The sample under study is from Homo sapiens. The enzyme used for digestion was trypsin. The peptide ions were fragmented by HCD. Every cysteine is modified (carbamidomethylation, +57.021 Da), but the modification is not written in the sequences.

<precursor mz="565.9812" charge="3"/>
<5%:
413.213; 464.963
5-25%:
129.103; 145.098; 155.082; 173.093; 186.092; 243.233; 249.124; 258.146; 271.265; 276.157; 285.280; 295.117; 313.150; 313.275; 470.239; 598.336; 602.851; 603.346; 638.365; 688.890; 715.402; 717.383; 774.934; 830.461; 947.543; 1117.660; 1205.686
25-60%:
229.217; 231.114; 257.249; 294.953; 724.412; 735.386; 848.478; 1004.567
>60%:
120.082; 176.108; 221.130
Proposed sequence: FTATASLGVIHKGHEK (very high, 99%)
Formula: C76H122N22O22 | Calculated mass: 1694.9104 Da | Precursor error: +6.7 ppm | Cleavages seen: 14 of 15 | Protein: 26S proteasome non-ATPase regulatory subunit 1 (PSMD1, Q99460) | Precursor neutral mass: 1694.922 Da | Order taken from the database: E15-K16
Fragment assignments: 120.082: imm(F) | 221.130: a2 | 1004.567: y9 | 724.412: y14 2+ | 231.114: b2-H2O | 735.386: y6 | 848.478: y7 | 470.239: y4 | 249.124: b2 | 129.103: y1-H2O | 638.365: y12 2+ | 598.336: y5 | 715.402: y14-H2O 2+ | 688.890: y13 2+ | 602.851: y11 2+ | 258.146: y2-H2O | 1117.660: y10 | 155.082: int(TA-H2O) | 717.383: y6-H2O | 830.461: y7-H2O | 947.543: y8 | 173.093: int(TA) | 276.157: y2 | 774.934: y15 2+ | 145.098: int(TA-CO) | 413.213: y3